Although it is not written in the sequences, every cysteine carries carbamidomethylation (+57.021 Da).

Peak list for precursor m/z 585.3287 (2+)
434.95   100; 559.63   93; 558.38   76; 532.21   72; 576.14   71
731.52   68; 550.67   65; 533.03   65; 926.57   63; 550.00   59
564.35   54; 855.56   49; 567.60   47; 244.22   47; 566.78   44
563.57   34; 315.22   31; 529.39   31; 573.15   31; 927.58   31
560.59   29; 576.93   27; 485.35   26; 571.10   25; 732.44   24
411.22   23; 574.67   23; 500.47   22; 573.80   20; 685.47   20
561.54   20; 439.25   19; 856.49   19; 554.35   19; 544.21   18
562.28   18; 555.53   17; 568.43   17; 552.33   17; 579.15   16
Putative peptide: LGMHFVAVAPK
Certainty: 99%
Alternative assignments: n/a
Elemental formula: C55H88N14O12S; Bond coverage: 6 of 10; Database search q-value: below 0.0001; Neutral mass: 1168.643 Da; Residues the ladder does not order: L1-G2, F5-V6, A7-V8, P10-K11
Labelled peaks:
- y2, 244.22
- y3, 315.22
- a4, 411.22
- y8 2+, 434.95
- b4, 439.25
- y5, 485.35
- y9 2+, 500.47
- precursor-H2O 2+, 576.14
- b6, 685.47
- y7, 731.52
- y7 M+1, 732.44
- b8, 855.56
- b8 M+1, 856.49
- b9, 926.57
- b9 M+1, 927.58

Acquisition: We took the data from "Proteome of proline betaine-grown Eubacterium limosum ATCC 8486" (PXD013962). Sample origin: Eubacterium limosum. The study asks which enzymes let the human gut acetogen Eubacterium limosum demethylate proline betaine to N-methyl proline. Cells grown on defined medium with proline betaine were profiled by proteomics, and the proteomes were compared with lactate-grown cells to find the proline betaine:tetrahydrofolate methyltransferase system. Sample conditions: strain: ATCC 8486; material: cells; medium: defined medium with 50 mM proline betaine; treatment: growth substrate proline betaine. Digestion of the proteins employed trypsin. The instrument was Orbitrap Fusion. MS2 resolution: low (0.5 m/z tolerance).